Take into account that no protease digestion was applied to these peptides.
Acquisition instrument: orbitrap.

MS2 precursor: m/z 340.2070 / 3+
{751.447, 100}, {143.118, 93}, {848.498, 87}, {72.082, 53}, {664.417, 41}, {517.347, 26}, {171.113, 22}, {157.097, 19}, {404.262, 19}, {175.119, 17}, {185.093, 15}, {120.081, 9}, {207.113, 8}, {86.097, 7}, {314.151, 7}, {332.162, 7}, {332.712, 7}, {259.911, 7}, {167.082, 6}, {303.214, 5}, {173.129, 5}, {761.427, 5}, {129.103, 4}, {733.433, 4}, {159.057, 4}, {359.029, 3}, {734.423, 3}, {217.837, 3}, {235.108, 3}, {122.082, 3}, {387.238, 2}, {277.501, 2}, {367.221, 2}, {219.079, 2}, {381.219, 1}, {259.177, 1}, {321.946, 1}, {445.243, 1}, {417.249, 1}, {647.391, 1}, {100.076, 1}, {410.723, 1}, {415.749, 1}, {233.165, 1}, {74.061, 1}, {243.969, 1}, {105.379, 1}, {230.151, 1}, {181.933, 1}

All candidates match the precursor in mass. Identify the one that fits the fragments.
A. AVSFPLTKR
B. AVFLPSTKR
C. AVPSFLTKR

Best fit: C
Matching b and y ions: 7 for A, 5 for B and 10 for C.

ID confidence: confident, 99%
Fragment matches:
V immonium 72.082
T immonium 74.061
L/I immonium 86.097
F immonium 120.081
a2 143.118
internal PS-CO 157.097
internal PS-H2O 167.082
b2 171.113
y1 175.119
internal PS 185.093
internal SF-CO 207.113
internal TK 230.151
internal SF 235.108
y4++ 259.177
y2 303.214
internal PSF-H2O 314.151
internal PSF 332.162
y5++ 332.712
y6-H2O++ 367.221
y3-NH3 387.238
y3 404.262
y7-H2O++ 415.749
internal PSFL 445.243
y4 517.347
y5-NH3 647.391
y5 664.417
y6-H2O 733.433
y6-NH3 734.423
y6 751.447
y7 848.498